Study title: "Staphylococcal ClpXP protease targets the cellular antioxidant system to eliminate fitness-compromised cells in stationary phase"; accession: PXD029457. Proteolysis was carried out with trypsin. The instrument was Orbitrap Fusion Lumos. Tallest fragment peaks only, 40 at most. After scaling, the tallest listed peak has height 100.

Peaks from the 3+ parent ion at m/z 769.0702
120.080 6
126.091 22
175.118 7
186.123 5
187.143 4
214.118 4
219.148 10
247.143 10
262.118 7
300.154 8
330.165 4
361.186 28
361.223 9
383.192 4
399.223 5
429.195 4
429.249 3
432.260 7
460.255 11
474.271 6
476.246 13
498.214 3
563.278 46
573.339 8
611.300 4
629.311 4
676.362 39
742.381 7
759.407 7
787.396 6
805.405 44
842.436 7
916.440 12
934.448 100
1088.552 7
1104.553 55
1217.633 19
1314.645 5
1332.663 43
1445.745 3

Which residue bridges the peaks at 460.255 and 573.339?
Subtraction gives 113.084, which matches the residue mass of leucine or isoleucine (L/I) (113.084).

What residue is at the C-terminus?
The residue is arginine (R).

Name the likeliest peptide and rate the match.
1. VFNVLGETIDLK[Acetyl]EEISDSVR (prob. 0.90)

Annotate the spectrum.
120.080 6 imm(F)
126.091 22 imm(K(ac)-NH3)
175.118 7 y1
186.123 5 internal-NV-CO
187.143 4 n/a
214.118 4 internal-NV
219.148 10 a2
247.143 10 b2
262.118 7 internal-FN
300.154 8 internal-K[Acetyl]E
330.165 4 internal-TID
361.186 28 b3
361.223 9 y3
383.192 4 n/a
399.223 5 internal-DLK[Acetyl]
429.195 4 internal-K[Acetyl]EE
429.249 3 n/a
432.260 7 a4
460.255 11 b4
474.271 6 internal-FNVL
476.246 13 y4
498.214 3 n/a
563.278 46 y5
573.339 8 b5
611.300 4 n/a
629.311 4 n/a
676.362 39 y6
742.381 7 b7-NH3
759.407 7 b7
787.396 6 y7-H2O
805.405 44 y7
842.436 7 b8-H2O
916.440 12 y8-H2O
934.448 100 y8
1088.552 7 b10
1104.553 55 y9
1217.633 19 y10
1314.645 5 y11-H2O
1332.663 43 y11
1445.745 3 y12

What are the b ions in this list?
b2, b3, b4, b5, b7 and b10.